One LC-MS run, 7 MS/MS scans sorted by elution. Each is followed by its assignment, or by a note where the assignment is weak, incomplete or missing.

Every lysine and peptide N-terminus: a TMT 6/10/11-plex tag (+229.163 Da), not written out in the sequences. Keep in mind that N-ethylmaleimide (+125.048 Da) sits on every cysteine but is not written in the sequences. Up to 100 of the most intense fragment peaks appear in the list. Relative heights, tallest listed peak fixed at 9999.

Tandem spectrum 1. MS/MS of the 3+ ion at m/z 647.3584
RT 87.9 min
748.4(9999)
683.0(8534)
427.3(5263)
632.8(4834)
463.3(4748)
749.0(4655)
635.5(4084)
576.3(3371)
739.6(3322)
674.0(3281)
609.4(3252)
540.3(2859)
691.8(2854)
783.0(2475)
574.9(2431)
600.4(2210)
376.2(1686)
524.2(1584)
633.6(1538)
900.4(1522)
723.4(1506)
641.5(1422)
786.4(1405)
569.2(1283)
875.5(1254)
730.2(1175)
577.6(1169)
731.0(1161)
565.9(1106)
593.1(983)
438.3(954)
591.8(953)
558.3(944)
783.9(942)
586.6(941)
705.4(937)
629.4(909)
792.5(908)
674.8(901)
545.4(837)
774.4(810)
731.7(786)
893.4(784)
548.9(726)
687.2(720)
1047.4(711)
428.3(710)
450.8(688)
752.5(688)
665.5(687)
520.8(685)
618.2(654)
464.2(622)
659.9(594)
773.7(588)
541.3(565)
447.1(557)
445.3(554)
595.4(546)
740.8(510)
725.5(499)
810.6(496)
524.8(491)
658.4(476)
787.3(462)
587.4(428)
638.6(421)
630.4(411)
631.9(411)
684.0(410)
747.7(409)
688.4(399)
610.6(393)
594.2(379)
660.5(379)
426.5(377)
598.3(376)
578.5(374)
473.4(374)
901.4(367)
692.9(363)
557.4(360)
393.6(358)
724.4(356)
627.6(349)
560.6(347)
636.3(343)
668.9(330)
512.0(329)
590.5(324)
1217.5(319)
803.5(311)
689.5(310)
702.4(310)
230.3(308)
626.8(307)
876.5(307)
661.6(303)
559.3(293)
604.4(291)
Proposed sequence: EADIQNFTS[Dehydrated]FISK 55%; else EADIQNFT[Dehydrated]SFISK 35%; else none of these 10%
Peak identities, taking the likeliest candidate:
376.2: y_1
463.3: y_2
576.3: y_3
723.4: y_4
792.5: y_5
893.4: y_6
520.8: y_7^2
545.4: b_3
658.4: b_4
786.4: b_5
900.4: b_6
1047.4: b_7
524.2: b_7^2
574.9: b_8^2
1217.5: b_9
609.4: b_9^2
683.0: b_10^2
739.6: b_11^2
783.0: b_12^2
445.3: y_2-18
558.3: y_3-18
705.4: y_4-18
774.4: y_5-18
875.5: y_6-18
438.3: y_6-18^2
632.8: y_9-18^2
565.9: b_8-18^2
600.4: b_9-18^2
674.0: b_10-18^2
641.5: prec-18^3
464.2: y_2 M+1
724.4: y_4 M+1
787.3: b_5 M+1
901.4: b_6 M+1

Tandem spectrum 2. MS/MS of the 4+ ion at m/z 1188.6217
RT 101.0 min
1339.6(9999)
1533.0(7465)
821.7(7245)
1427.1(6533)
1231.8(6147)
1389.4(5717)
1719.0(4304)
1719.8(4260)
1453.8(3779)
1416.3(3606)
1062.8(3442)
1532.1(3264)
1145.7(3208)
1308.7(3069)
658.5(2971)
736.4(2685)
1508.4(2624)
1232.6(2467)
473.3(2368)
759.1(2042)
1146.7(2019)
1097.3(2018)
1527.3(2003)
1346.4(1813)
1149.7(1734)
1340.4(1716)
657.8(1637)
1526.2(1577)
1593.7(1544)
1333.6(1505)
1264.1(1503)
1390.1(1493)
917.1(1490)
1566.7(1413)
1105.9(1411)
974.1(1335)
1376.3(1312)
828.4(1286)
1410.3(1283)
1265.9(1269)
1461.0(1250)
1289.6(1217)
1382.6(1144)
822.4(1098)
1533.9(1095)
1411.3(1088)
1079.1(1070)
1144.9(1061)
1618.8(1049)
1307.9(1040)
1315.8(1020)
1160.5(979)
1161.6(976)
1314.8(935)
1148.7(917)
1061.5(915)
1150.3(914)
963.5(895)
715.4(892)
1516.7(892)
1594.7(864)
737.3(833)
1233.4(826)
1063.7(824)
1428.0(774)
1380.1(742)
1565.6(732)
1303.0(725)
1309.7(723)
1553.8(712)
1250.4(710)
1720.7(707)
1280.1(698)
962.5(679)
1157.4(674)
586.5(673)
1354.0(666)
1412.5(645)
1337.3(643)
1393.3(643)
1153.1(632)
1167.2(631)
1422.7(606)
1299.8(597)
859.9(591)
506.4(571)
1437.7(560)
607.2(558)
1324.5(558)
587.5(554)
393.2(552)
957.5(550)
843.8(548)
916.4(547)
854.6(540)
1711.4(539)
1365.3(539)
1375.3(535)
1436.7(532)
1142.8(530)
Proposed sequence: YITEPEVVFEEHEVN[Deamidated]EDIRPMTAFESDKEIELPK 55%; else YITEPEVVFEEHEVNEDIRPMTAFESDKEIELPK with an M+1 precursor 25%; else none of these 20%
Peak identities, taking the likeliest candidate:
473.3: y_2
586.5: y_3
715.4: y_4
828.4: y_5
957.5: y_6
1314.8: y_7
759.1: y_9^2
1097.3: y_15^2
1231.8: y_17^2
821.7: y_17^3
859.9: y_18^3
1354.0: y_19^2
1461.0: y_21^2
1593.7: y_23^2
1062.8: y_23^3
1264.1: y_28^3
1339.6: y_30^3
1382.6: y_31^3
1416.3: y_32^3
1453.8: y_33^3
393.2: b_1
506.4: b_2
607.2: b_3
736.4: b_4
962.5: b_6
1061.5: b_7
1160.5: b_8
1307.9: b_9
1436.7: b_10
916.4: b_13^2
1145.7: b_17^2
1553.8: b_24^2
1618.8: b_25^2
1719.0: b_27^2
1265.9: b_28^3
1308.7: b_29^3
1389.4: b_31^3
1427.1: b_32^3
1289.6: y_18^2 or b_9-18
737.3: b_4 M+1
1437.7: b_10 M+1

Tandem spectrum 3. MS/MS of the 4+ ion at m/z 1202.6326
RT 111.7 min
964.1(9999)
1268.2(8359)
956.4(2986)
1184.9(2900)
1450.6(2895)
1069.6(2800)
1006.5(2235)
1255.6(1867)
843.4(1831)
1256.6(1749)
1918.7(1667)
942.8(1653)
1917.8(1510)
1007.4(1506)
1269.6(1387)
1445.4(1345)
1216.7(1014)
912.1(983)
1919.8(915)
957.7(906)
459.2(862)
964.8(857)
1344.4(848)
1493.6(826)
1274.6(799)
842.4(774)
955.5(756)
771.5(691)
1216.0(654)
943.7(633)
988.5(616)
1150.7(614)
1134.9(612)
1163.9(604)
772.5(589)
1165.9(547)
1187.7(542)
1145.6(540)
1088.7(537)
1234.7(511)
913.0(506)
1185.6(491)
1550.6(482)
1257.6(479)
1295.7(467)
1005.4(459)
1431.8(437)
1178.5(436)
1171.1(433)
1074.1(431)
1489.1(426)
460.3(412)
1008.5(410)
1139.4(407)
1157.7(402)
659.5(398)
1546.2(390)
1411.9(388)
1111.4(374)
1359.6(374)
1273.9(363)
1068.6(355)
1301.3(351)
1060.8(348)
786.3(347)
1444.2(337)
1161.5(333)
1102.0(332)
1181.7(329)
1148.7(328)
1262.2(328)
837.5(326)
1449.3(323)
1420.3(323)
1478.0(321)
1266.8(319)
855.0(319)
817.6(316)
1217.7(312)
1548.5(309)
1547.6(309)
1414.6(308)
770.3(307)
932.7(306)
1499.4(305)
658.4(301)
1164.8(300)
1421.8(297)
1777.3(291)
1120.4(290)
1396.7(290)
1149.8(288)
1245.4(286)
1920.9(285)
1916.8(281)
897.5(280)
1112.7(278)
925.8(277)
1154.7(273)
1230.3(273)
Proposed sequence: NDPFTSDPFTKNPSLPSKLDPFESSDPFSSSSISSK with an M+1 precursor 90%
PTMs: only the fixed ones
Peak identities:
1255.6: y_10
1917.8: y_16
1295.7: y_20^2
1344.4: y_21^2
1268.2: y_29^3
459.2: b_2
1006.5: b_7
912.1: b_12^2
1445.4: b_20^2
964.1: b_20^3
1493.6: b_21^2
1184.9: b_26^3
786.3: b_5-18
988.5: b_7-18
1007.4: b_7 M+1
1256.6: y_10 M+1
1918.7: y_16 M+1

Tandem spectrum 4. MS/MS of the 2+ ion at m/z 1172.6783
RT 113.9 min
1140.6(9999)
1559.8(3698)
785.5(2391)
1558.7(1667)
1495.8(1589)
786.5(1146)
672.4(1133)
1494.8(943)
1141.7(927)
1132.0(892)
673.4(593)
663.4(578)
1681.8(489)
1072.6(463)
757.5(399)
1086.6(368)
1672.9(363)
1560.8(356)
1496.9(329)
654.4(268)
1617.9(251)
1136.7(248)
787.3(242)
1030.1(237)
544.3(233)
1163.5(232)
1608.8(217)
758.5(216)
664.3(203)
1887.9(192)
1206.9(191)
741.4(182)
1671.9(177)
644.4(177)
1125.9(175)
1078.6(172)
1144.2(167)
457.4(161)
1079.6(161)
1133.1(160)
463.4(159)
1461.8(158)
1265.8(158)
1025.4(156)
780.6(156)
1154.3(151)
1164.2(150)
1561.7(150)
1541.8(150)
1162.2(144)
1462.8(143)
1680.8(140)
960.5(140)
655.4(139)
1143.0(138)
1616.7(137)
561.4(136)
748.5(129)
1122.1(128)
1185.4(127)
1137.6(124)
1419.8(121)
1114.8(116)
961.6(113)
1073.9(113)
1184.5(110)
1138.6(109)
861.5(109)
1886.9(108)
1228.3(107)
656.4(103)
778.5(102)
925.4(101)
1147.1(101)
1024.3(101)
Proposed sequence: NLSQLPPVQIVM[Oxidation]DSLSK with an M+1 precursor 99%
PTMs: oxidation on M12
Peak identities:
663.4: y_4
1558.7: y_12
544.3: b_3
672.4: b_4
785.5: b_5
654.4: b_4-18
757.5: a_5
664.3: y_4 M+1
673.4: b_4 M+1
786.5: b_5 M+1

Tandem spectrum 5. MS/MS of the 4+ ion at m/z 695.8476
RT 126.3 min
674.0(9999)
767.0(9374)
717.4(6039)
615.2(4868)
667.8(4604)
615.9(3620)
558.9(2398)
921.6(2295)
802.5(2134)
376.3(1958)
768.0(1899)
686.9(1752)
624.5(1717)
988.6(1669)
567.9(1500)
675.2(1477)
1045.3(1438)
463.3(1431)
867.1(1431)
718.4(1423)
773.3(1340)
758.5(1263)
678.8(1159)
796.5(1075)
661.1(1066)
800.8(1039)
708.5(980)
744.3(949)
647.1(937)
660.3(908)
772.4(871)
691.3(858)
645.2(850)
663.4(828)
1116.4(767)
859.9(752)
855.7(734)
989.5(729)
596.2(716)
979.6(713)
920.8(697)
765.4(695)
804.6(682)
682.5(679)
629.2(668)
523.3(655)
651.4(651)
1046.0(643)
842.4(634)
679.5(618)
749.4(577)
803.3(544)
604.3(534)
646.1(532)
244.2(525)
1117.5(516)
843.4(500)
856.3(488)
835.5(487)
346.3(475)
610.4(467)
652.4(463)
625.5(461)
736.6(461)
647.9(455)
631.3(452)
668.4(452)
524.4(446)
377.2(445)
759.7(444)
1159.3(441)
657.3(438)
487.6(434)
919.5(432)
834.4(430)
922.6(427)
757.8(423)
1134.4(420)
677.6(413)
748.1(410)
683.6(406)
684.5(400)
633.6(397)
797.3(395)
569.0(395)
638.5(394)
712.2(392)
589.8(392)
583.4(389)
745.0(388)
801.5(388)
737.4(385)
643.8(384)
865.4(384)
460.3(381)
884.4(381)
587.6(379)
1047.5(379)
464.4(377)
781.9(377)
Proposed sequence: LCGSGFQSIVSGCQEICSK with an M+1 precursor 99%
PTMs: only the fixed ones
Peak identities:
376.3: y_1
463.3: y_2
804.6: y_4
767.0: y_10^2
867.1: y_12^2
772.4: b_5
919.5: b_6
1047.5: b_7
1134.4: b_8
567.9: b_8^2
624.5: b_9^2
674.0: b_10^2
988.6: b_15^2
1045.3: b_16^2
615.2: b_9-18^2
708.5: b_11-18^2 or y_9-18^2
717.4: y_9^2 or b_11^2
377.2: y_1 M+1
464.4: y_2 M+1

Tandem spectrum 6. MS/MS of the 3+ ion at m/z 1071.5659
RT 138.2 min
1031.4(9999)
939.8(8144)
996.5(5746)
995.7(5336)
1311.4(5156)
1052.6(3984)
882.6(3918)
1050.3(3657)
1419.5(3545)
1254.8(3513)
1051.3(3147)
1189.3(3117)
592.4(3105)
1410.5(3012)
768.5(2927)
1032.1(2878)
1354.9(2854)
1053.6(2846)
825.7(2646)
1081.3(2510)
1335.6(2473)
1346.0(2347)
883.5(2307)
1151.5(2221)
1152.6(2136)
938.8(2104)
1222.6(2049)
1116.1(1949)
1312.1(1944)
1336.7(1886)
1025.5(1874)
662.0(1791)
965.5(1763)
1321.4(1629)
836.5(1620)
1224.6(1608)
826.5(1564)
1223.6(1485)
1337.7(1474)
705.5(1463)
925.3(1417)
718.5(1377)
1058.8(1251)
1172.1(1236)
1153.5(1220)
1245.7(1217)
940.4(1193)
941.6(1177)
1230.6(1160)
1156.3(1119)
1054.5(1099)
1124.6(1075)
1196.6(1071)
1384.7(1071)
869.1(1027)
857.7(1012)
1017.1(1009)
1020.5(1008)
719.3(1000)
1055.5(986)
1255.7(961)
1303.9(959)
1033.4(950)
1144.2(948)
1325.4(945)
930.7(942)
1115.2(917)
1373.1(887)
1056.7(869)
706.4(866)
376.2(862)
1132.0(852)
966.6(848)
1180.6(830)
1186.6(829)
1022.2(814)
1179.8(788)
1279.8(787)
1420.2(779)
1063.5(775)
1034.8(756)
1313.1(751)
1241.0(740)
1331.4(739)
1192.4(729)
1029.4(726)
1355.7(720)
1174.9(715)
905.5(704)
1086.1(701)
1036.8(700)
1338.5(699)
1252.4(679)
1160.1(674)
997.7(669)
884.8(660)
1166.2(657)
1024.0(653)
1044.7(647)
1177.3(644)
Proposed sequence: IGHTGMETEHIVDN[Deamidated]ILAVSEMLSEK 45%; else none of these 55%
Peak identities:
376.2: y_1
592.4: y_3
705.5: y_4
836.5: y_5
965.5: y_6
1052.6: y_7
1151.5: y_8
1222.6: y_9
1335.6: y_10
662.0: b_10^2
718.5: b_11^2
825.7: b_13^2
882.6: b_14^2
939.8: b_15^2
996.5: b_16^2
1031.4: b_17^2
1081.3: b_18^2
1124.6: b_19^2
1189.3: b_20^2
1254.8: b_21^2
1311.4: b_22^2
1354.9: b_23^2
1419.5: b_24^2
1245.7: b_21-18^2
706.4: y_4 M+1
966.6: y_6 M+1
1053.6: y_7 M+1
1223.6: y_9 M+1
1336.7: y_10 M+1

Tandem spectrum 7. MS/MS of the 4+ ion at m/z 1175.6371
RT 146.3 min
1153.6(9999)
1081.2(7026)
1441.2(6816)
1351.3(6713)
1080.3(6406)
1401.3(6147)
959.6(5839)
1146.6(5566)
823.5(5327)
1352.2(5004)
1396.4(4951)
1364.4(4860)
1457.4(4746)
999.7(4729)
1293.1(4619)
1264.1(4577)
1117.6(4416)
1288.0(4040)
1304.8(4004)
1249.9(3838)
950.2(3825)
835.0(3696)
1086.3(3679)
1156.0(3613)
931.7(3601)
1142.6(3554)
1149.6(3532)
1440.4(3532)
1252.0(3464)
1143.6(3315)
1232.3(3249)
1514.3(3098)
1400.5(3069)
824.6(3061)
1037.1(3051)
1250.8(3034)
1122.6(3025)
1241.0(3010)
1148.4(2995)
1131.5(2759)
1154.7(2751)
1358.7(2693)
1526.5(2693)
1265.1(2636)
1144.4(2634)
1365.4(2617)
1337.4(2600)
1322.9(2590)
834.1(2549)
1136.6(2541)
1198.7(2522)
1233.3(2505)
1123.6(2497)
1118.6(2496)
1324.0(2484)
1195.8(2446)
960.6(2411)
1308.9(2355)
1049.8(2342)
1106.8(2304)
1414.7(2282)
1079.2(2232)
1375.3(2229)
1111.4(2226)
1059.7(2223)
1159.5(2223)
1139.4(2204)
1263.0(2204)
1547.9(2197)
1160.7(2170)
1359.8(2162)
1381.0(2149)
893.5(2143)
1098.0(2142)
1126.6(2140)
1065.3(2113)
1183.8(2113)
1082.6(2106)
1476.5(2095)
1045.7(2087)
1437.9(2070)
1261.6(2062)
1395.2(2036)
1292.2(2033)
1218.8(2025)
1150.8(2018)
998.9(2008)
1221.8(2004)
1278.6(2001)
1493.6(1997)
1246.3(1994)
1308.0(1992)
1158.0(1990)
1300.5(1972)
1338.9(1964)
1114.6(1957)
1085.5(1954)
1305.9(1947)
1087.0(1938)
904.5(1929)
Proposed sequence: NPLGLVPVLEN[Deamidated]SQGHLVTESVITCEYLDEAYPEKK with an M+1 precursor 40%; else N[Deamidated]PLGLVPVLENSQGHLVTESVITCEYLDEAYPEKK with an M+1 precursor 20%; else NPLGLVPVLENSQGHLVTESVITCEYLDEAYPEKK with an M+2 precursor 10%; else NPLGLVPVLENSQ[Deamidated]GHLVTESVITCEYLDEAYPEKK with an M+1 precursor 10%; else none of these 20%
Peak identities, taking the likeliest candidate:
959.6: y_4
1122.6: y_5
1322.9: y_7
1437.9: y_8
1351.3: y_18^2
1457.4: y_20^2
823.5: b_6
893.5: b_15^2
950.2: b_16^2
999.7: b_17^2
1264.1: b_22^2
1493.6: b_25^2
824.6: b_6 M+1
960.6: y_4 M+1
1123.6: y_5 M+1
1324.0: y_7 M+1

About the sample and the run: The material is from Mus musculus. The protease used was trypsin. Precursors were fragmented using CID; instrument: LTQ Orbitrap Velos. The fragment scans are low resolution (about ±0.5 m/z).